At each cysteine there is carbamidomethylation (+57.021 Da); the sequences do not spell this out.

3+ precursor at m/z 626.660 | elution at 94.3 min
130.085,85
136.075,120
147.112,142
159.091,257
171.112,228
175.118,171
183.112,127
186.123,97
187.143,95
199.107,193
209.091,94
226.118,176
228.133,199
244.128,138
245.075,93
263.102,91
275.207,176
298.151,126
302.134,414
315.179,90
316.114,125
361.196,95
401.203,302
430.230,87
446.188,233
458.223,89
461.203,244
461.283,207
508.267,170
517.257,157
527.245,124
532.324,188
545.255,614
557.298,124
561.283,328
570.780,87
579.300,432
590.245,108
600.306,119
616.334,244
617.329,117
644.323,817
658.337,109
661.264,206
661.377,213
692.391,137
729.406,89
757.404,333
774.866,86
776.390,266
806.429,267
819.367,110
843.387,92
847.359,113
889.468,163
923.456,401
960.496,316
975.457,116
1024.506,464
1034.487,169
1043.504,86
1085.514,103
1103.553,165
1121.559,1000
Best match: DKSDVVIPTFDEAWKK
Confidence: 0.99
Bonds covered: 12 of 15
Measured neutral mass: 1876.958 Da
Order not shown by the fragments: D1-K2, S3-D4, D11-E12
Interpreted peaks: y1 147.112, y2 275.207, y3 461.283, y4 532.324, y6 776.390, y7 923.456, y8 1024.506, y9 1121.559, y9++ 561.283, b2 244.128, b4 446.188, b5 545.255, b6 644.323, b7 757.404, y1-NH3 130.085, y9-H2O 1103.553, b2-H2O 226.118, b5-H2O 527.245, a5 517.257, a7 729.406, PT-CO internal 171.112, PT internal 199.107, DE internal 245.075, FD internal 263.102, SDV internal 302.134, WK internal 315.179, DEA internal 316.114, SDVV internal 401.203, KSDV internal 430.230, PTFD internal 461.203, PTFDE internal 590.245, imm(W) 159.091

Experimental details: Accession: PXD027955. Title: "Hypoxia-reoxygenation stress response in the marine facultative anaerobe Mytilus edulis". Sample organism: Mytilus edulis. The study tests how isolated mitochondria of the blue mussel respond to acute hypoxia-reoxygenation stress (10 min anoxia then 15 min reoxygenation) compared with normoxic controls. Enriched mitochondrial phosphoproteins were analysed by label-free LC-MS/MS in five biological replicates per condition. The sample: material: digestive gland mitochondria; extract: phosphoprotein enrichment; treatment: hypoxia-reoxygenation (10 min anoxia, 15 min reoxygenation). Enzyme: trypsin. MS instrument: Q Exactive.